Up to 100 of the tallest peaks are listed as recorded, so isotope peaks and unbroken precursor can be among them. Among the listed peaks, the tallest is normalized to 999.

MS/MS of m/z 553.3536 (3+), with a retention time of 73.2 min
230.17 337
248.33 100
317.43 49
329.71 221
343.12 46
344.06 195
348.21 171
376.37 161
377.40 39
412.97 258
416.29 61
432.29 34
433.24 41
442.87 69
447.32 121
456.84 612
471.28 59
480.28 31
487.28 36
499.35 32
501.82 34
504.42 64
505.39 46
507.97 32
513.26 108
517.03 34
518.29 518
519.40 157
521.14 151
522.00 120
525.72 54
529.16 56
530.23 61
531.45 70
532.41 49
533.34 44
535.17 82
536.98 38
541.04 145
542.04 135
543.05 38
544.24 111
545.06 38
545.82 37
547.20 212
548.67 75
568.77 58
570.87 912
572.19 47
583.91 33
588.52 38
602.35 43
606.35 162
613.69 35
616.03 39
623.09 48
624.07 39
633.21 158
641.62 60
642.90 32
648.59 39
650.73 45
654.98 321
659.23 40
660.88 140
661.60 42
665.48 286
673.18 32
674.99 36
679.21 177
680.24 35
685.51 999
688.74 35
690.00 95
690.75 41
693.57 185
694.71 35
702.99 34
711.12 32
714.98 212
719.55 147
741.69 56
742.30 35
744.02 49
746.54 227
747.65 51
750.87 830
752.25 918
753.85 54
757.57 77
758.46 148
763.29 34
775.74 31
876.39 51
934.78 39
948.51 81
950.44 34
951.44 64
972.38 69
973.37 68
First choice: [TMT6plex]-VK[TMT6plex]PELDAAK[TMT6plex], 99%
Modifications: a TMT 6/10/11-plex tag on the N-terminus, a TMT 6/10/11-plex tag on K2 and a TMT 6/10/11-plex tag on K9
Share of listed intensity explained: 29%
Backbone bonds with an ion: 7 of 8
Source protein: Dynein heavy chain 2 (PAPYR_7518, A0ABQ8UCZ1)
Taxon: Paratrimastix pyriformis
Observed mass: 1657.039 Da
What each peak is: b6(2+) = 570.87, b4(2+) = 456.84, y3 = 518.29, y8(2+) = 665.48, y5 = 746.54, b2(2+) = 344.06, b7(2+) = 606.35, y1 = 376.37, b8-H2O(2+) or y4 = 633.21, y3 13C = 519.40, y2 = 447.32, b5(2+) = 513.26, y5 13C = 747.65, y1 13C = 377.40

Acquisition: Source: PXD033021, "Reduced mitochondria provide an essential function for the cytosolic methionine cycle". The specimen is from Paratrimastix pyriformis. Experimental condition: material: cells; tmt channels: differential centrifugation subcellular fractions (LOPIT). Digestion protease: trypsin. These are CID spectra acquired on Orbitrap Fusion. The fragment scans are low resolution (about ±0.5 m/z).